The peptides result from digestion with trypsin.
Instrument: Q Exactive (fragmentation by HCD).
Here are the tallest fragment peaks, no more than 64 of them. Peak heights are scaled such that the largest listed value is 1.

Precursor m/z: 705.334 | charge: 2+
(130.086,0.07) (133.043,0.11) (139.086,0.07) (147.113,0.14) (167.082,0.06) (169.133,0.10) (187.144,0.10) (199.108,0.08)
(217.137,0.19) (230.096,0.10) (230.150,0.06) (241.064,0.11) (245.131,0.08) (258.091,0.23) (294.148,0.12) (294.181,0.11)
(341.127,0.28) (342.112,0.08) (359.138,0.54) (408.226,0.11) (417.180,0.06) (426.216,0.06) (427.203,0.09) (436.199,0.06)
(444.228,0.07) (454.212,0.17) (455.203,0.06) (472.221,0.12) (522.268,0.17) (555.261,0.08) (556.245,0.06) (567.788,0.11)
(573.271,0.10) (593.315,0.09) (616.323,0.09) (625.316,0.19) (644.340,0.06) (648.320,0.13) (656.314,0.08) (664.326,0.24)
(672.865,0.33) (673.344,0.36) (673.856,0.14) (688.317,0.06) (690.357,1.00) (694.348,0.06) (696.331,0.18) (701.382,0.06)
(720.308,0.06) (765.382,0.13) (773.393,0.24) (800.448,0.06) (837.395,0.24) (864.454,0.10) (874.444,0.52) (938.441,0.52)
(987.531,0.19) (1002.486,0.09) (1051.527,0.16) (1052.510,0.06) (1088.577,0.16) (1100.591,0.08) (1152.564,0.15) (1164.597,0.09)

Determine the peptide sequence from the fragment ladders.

Taking the precursor at m/z 705.334 with its charge of 2+, we get a neutral mass of 1408.653 Da.

y series, read from the C-terminus, beginning at water plus a proton (19.018):
y1 147.113: +128.095 = K
y2 294.181: +147.068 = F
y(n) 408.226: +114.045 = possibly N, or G + G
y(n) 522.268: +114.042 = N
y(n) 690.357: +168.089 = a gap that fits A + P (order open)
y(n) 837.395: +147.038 = M(+15.99)
y(n) 938.441: +101.046 = T
y(n) 1051.527: +113.086 = L/I
y(n) 1152.564: +101.037 = T
Interval from the last y ion to the full peptide (MH+): 257.10 = a gap that fits A + W, or C(+57.02) + P, or E + Q (order open)

Series: b; read from: N-terminus; start: a proton (1.007):
b2 258.091: +257.084 = a gap that fits C(+57.02) + P, or E + Q (order open)
b3 359.138: +101.047 = T
b4 472.221: +113.083 = L/I
b5 573.271: +101.050 = T
b6 720.308: +147.037 = M(+15.99)

What the steps support is {257.084}TLTM(+15.99){168.089}N{114.045}FK; they leave the rest open. I and L are not distinguished.

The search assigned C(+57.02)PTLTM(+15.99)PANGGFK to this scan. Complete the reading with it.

C(+57.02)P accounts for the 257.084 gap (calc. 257.083).
PA accounts for the 168.089 gap (calc. 168.090).
GG accounts for the 114.045 gap (calc. 114.043).
Total: 1408.648 Da calculated, 1408.653 Da from the precursor.

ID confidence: 0.99
Fragment matches: {"y1": 147.113, "y2": 294.181, "y4": 408.226, "y5": 522.268, "y7": 690.357, "y8": 837.395, "y9": 938.441, "y10": 1051.527, "y11": 1152.564, "y12^2": 625.316, "b2": 258.091, "b3": 359.138, "b4": 472.221, "b5": 573.271, "b6": 720.308, "y1-NH3": 130.086, "y8-CH4SO": 773.393, "y9-CH4SO": 874.444, "y10-CH4SO": 987.531, "y11-CH4SO": 1088.577, "y11-H2O^2": 567.788, "y12-CH4SO^2": 593.315, "b3-H2O": 341.127, "b4-H2O": 454.212, "b5-H2O": 555.261, "a1": 133.043, "a2": 230.096, "a4": 444.228, "parent-H2O^2": 696.331, "int(PT)": 199.108}
Further peaks fit a co-eluting peptide: IMGDKVASEALM(+15.99)K (2+, m/z 704.87): b2 245.131, y2 294.148, b4 417.180, b6 644.340, y6 694.348, y7 765.382, y8 864.454, y11 1164.597